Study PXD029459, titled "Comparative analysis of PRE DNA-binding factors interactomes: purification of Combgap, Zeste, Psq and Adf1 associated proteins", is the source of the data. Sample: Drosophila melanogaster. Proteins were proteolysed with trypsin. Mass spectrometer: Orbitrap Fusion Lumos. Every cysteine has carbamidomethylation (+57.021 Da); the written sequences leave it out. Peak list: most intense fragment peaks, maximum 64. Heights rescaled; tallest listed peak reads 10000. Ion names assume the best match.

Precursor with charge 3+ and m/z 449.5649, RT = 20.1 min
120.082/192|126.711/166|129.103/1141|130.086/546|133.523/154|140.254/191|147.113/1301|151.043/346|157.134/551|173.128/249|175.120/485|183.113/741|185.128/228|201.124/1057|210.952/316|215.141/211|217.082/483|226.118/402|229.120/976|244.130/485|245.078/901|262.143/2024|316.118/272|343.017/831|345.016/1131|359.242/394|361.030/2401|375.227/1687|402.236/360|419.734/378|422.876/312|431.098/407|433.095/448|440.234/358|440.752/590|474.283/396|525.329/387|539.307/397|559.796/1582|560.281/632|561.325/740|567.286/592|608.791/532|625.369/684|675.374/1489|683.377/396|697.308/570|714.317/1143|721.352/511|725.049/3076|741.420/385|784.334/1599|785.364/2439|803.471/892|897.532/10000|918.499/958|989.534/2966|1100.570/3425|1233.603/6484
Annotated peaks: y1-H2O at 129.103, y1-NH3 at 130.086, y1 at 147.113, a2 at 201.124, internal-DE-CO at 217.082, b2 at 229.120, y2-H2O at 244.130, internal-DE at 245.078, y2 at 262.143, internal-DEA at 316.118, y3 at 375.227, y7++ at 402.236, y10++ at 559.796, y5 at 561.325, y11-NH3++ at 608.791, y6 at 675.374, y7 at 803.471, y8 at 918.499, y9 at 989.534, y10-H2O at 1100.570, y11 at 1233.603
Peptide matches:
1. LDEADKNSVLDK (0.99)
PTMs: none
Calculated monoisotopic mass: 1345.6725 Da
Mass error: +0.3 ppm
Matched intensity: 47%
Order not fixed by the main ion series: S8-V9